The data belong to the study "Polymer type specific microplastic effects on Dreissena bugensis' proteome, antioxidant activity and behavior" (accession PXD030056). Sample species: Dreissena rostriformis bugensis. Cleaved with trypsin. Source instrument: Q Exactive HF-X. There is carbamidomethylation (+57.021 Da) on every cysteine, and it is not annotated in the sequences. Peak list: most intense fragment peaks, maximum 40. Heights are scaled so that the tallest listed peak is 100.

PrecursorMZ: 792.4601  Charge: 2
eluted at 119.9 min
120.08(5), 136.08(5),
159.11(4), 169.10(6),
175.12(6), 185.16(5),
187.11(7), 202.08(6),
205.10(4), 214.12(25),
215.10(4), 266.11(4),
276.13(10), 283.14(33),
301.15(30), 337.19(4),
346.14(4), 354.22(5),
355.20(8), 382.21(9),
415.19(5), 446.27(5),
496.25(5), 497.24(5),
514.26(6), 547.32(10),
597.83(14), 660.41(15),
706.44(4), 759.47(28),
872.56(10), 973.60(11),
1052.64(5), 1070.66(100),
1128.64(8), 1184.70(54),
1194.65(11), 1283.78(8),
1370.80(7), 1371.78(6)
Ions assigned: 175.12 (y(1)); 446.27 (y(4)); 547.32 (y(5)); 660.41 (y(6)); 759.47 (y(7)); 872.56 (y(8)); 973.60 (y(9)); 1070.66 (y(10)); 1184.70 (y(11)); 1283.78 (y(12)); 1370.80 (y(13)); 214.12 (b(2)); 301.15 (b(3)); 514.26 (b(5)); 1052.64 (y(10)-18); 283.14 (b(3)-18); 382.21 (b(4)-18); 496.25 (b(5)-18); 497.24 (b(5)-17); 159.11 (SV-28 internal); 169.10 (SV-18 internal); 187.11 (SV internal); 202.08 (NS internal); 415.19 (NSVN internal)
Candidates:
  VNSVNPTIVLTTLGR [0.99]
Modifications: none; Theoretical neutral mass: 1582.9043 Da; Mass error: +0.9 ppm; Bonds covered: 11 of 14; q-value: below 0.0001; Measured neutral mass: 1582.906 Da